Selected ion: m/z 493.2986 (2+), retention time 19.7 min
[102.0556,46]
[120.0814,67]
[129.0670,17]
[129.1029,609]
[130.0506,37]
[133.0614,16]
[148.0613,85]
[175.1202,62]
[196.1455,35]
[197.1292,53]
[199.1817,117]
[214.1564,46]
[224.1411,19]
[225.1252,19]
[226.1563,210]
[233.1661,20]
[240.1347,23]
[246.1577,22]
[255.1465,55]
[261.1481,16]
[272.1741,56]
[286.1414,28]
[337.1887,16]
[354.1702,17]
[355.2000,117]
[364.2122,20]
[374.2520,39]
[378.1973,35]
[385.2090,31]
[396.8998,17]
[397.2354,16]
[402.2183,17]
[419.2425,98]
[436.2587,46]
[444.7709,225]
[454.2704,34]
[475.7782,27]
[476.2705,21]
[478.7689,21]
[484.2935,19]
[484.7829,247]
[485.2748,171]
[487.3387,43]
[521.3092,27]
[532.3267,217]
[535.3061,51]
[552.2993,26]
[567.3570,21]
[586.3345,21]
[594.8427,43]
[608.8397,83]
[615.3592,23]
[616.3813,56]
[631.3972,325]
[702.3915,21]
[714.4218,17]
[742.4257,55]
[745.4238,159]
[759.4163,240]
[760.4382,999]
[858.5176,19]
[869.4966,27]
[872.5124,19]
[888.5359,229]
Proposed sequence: PKEVLFPR, confident
Modifications: none | Formula: C47H76N12O11 | Theoretical neutral mass: 984.5757 Da | Mass error: +7.1 ppm | Bonds covered: 7 of 7 | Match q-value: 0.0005 | Specificity: one end was not made by the enzyme | Residues the ladder does not order: none
Annotated peaks:
[102.0556,46] [Imm-E]
[120.0814,67] [Imm-F]
[129.0670,17] [?]
[129.1029,609] [?]
[130.0506,37] [?]
[133.0614,16] [?]
[148.0613,85] [?]
[175.1202,62] [y_1]
[196.1455,35] [?]
[197.1292,53] [?]
[199.1817,117] [?]
[214.1564,46] [?]
[224.1411,19] [?]
[225.1252,19] [?]
[226.1563,210] [b_2]
[233.1661,20] [?]
[240.1347,23] [?]
[246.1577,22] [?]
[255.1465,55] [y_2-17]
[261.1481,16] [?]
[272.1741,56] [y_2]
[286.1414,28] [?]
[337.1887,16] [b_3-18]
[354.1702,17] [?]
[355.2000,117] [b_3]
[364.2122,20] [?]
[374.2520,39] [?]
[378.1973,35] [?]
[385.2090,31] [?]
[396.8998,17] [?]
[397.2354,16] [b_7-18^2]
[402.2183,17] [y_3-17]
[419.2425,98] [y_3]
[436.2587,46] [b_4-18]
[444.7709,225] [y_7^2]
[454.2704,34] [b_4]
[475.7782,27] [?]
[476.2705,21] [?]
[478.7689,21] [?]
[484.2935,19] [precursor-18^2]
[484.7829,247] [precursor-17^2]
[485.2748,171] [?]
[487.3387,43] [?]
[521.3092,27] [?]
[532.3267,217] [y_4]
[535.3061,51] [?]
[552.2993,26] [?]
[567.3570,21] [b_5]
[586.3345,21] [?]
[594.8427,43] [?]
[608.8397,83] [?]
[615.3592,23] [?]
[616.3813,56] [?]
[631.3972,325] [y_5]
[702.3915,21] [?]
[714.4218,17] [b_6]
[742.4257,55] [y_6-18]
[745.4238,159] [?]
[759.4163,240] [?]
[760.4382,999] [y_6]
[858.5176,19] [?]
[869.4966,27] [?]
[872.5124,19] [?]
[888.5359,229] [y_7]

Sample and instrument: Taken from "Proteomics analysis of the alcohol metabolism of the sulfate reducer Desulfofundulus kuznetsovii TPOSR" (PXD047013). Species sampled: Desulfofundulus sp. TPOSR. Cell pellets sonicated in Tris-HCl, reduced (DTT), denatured (urea), alkylated (acrylamide), protein aggregation capture on magnetic beads, trypsin digestion, C8 cleanup; nanoLC C18 50 min gradient, Orbitrap Exploris 480 MS/MS, label-free quantification. Protein digestion was performed with trypsin. Precursors were fragmented using HCD; instrument: Orbitrap Exploris 480.